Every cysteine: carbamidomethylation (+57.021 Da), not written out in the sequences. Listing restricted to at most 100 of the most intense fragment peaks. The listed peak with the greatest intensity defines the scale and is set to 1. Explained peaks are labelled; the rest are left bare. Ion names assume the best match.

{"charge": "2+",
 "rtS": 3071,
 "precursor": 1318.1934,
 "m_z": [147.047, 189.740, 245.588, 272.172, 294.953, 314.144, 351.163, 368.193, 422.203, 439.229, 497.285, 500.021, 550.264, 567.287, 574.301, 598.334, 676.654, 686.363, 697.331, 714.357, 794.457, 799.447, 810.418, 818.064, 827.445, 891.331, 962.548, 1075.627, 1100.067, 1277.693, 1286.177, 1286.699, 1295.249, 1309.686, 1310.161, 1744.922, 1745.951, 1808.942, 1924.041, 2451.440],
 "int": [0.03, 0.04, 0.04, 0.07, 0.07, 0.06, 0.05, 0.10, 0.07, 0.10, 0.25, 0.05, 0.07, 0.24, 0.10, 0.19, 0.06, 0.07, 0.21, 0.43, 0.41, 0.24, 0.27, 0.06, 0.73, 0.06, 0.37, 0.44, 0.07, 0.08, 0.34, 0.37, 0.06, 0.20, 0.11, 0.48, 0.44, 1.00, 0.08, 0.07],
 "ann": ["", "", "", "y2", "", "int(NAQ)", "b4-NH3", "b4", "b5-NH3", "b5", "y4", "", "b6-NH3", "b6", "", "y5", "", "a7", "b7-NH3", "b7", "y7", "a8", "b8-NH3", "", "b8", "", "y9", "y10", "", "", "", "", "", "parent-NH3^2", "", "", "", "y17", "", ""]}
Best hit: PGVNAQFLPGFLM[Oxidation]GDLPAPVTPQPR
Match probability: 90%
Share of listed intensity explained: 68%; Backbone bonds with an ion: 11 of 24; Species: Homo sapiens; Measured neutral mass: 2634.372 Da; Residues whose order the peaks leave open: P1-N4, P9-D15, P17-A18, P19-V20, P22-Q23, P24-R25

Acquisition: The biological source of the sample is Homo sapiens. The protease here was trypsin. The method of fragmentation was HCD.